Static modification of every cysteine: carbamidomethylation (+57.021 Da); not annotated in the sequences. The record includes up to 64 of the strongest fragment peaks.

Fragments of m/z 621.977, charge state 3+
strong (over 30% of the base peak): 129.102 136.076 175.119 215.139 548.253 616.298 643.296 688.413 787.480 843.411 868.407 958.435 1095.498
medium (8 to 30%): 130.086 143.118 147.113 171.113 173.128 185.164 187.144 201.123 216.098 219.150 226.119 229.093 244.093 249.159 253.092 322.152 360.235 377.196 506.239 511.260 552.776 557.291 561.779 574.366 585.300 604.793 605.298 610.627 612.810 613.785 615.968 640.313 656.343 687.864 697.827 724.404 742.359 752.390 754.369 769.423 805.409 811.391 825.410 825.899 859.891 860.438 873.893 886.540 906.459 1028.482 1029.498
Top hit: KNNLDAIHDTVHEMAR (99%)
Formula: C77H126N26O26S
Calculated mass: 1862.9057 Da
Residues whose order the peaks leave open: M14-A15
Ions assigned:
y5: 643.30
y8: 958.44
prec-NH3^3: 616.30
y9^2: 548.25
y15^2: 868.41
y1: 175.12
y7: 843.41
y9: 1095.50
y12^2: 697.83
y14^2: 811.39
y5^2: 322.15
b7: 769.42
y4: 506.24
b9^2: 511.26
y11^2: 640.31
y3: 377.20
y6: 742.36
y13^2: 754.37
b10-H2O^2: 552.78
y7-H2O: 825.41
prec-H2O^3: 615.97
b7-NH3: 752.39
internal-HD: 253.09
y15-NH3^2: 859.89
b2-NH3: 226.12
internal-TV: 201.12
internal-NN: 229.09
b5: 585.30
b10^2: 561.78
y10^2+i: 605.30
internal-TV-CO: 173.13
y10^2: 604.79
Probably mixed in: QSSGENCDVVVNTLGKR/3 at m/z 621.64, with b2 216.10, y3 360.24, y5 574.37, y6 688.41, y7 787.48, y8 886.54

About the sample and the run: Protease: trypsin.